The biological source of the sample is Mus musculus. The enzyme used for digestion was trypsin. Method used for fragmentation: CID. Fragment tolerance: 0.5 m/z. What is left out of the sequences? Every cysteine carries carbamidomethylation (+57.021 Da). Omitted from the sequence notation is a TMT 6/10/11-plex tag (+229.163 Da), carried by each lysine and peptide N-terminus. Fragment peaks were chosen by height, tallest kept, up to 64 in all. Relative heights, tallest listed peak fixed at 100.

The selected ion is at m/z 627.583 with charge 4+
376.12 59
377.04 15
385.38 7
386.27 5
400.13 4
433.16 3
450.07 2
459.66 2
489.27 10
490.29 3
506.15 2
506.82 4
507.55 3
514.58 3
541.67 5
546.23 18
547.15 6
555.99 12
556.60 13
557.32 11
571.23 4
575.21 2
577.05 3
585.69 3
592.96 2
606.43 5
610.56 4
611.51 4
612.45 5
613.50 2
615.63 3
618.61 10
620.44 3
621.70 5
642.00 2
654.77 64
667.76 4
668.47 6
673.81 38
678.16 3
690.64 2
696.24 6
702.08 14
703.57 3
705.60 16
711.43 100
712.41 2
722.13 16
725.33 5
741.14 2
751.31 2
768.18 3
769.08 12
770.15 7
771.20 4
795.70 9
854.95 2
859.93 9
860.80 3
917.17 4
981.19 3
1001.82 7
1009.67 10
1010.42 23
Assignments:
376.12	y1
489.27	y2
546.23	y3
557.32	b4
722.13	b11^2
795.70	b12^2
859.93	b13^2
1010.42	b16^2
377.04	y1 13C
490.29	y2 13C
547.15	y3 13C
Sequence: ANAAAYLQHLCFENEGIK
Est. probability: 0.99
Mods: only the fixed ones
Formula: C106[13C]8H177N27[15N]2O32S
Species: Mus musculus
Measured neutral mass: 2506.303 Da